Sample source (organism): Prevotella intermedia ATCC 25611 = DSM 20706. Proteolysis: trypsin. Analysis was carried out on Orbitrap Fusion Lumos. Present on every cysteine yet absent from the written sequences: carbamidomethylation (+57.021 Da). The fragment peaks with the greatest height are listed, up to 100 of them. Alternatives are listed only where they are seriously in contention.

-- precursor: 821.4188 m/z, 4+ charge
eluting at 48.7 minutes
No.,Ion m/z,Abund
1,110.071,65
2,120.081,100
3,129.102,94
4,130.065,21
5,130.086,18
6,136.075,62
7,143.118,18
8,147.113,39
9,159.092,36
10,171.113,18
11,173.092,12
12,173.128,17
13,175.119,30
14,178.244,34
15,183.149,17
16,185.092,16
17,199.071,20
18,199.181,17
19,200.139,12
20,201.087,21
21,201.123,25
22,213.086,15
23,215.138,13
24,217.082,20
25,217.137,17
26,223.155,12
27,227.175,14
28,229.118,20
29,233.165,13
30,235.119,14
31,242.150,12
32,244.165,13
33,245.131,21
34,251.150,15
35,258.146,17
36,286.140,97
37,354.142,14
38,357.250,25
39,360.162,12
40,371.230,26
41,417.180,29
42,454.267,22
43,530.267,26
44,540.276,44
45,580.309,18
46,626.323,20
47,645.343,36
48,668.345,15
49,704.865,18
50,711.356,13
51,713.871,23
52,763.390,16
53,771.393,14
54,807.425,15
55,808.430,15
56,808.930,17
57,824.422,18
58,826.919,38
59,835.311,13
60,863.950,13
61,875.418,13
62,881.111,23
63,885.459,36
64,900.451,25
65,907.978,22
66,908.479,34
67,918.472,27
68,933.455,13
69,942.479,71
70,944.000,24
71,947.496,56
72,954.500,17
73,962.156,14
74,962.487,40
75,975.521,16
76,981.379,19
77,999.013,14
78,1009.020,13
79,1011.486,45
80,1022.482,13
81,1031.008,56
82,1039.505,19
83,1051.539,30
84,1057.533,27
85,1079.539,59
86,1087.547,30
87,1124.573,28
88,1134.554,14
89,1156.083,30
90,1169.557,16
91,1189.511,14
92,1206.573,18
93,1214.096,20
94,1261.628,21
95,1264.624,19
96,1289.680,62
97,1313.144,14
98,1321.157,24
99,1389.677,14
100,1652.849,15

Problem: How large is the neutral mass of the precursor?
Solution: Take the m/z, subtract 1.00728, multiply what remains by 4, and you get 3281.646 Da.

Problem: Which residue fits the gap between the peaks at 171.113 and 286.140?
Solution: Observed 115.027, residue mass 115.027, matched to aspartate (D).

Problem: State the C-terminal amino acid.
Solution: Arginine, written R.

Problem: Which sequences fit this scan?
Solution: IGDLMIITDHINFFPEHPLHGPNFPTGPR (99%)

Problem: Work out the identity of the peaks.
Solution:
ion	m/z
y1	175.12
y8	885.46
y9	942.48
y10	1079.54
y10^2	540.28
y12	1289.68
y12^2	645.34
y13^2	713.87
y15^2	826.92
y16^2	900.45
y18^2	1031.01
y19^2	1087.55
y20^2	1156.08
y24^3	918.47
y25^3	962.16
b2	171.11
b3	286.14
b5	530.27
y13-H2O^2	704.87
b9-H2O	954.50
a2	143.12
a3	258.15
internal TDH	354.14
internal DLM	360.16
internal GDLM	417.18
internal PEHPLH	711.36
imm(H)	110.07
imm(F)	120.08
y25^3 13C	962.49
Likely also present: FAEM(ox)NGWEAESEAAQLLQHLGVQEDAHQK [z=4] - y1 147.11, b8 981.38, y9 1011.49, y10 1124.57, y11 1261.63